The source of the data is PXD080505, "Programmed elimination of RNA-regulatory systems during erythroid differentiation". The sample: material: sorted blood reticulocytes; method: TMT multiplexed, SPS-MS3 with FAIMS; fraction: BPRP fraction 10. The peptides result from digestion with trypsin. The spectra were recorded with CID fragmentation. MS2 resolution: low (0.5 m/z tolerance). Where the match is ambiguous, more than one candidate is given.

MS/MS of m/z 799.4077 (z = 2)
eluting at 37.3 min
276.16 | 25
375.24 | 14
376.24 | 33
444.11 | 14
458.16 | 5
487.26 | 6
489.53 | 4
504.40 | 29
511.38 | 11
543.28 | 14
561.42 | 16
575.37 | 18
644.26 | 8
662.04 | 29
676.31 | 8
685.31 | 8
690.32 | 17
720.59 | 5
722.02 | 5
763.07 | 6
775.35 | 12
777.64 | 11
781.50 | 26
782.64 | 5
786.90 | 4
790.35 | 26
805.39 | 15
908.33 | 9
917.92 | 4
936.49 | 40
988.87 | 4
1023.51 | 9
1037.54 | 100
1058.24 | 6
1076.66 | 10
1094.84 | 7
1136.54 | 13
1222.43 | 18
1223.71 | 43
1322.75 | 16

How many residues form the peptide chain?
It contains 12 residues.

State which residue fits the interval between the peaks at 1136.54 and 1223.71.
It works out to 87.17, which fits serine (S) (residue mass 87.03).

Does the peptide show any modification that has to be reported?
Yes, the peptide bears a TMT 6/10/11-plex tag on K12.

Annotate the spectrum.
{"276.16": "b2", "375.24": "b3", "376.24": "y1", "444.11": "b4-H2O", "487.26": "y2-NH3", "504.40": "y2", "543.28": "b5-H2O", "561.42": "b5", "575.37": "y3", "644.26": "b6-H2O", "662.04": "y10^2", "690.32": "y4", "775.35": "b7-H2O", "790.35": "parent-H2O^2", "805.39": "y5", "908.33": "b8", "936.49": "y6", "1023.51": "b9", "1037.54": "y7", "1076.66": "b10-H2O", "1136.54": "y8", "1222.43": "b11", "1223.71": "y9", "1322.75": "y10"}

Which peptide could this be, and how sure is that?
{"FQVSVTMDDAQK[TMT6plex]": "very strong, 99%"}

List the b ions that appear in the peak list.
b2, b3, b5, b8, b9 and b11.

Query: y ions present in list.
y1, y2, y3, y4, y5, y6, y7, y8, y9 and y10.

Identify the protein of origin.
Serine/threonine-protein kinase WNK1 (Wnk1, P83741, Mus musculus), residues 1855 to 1866.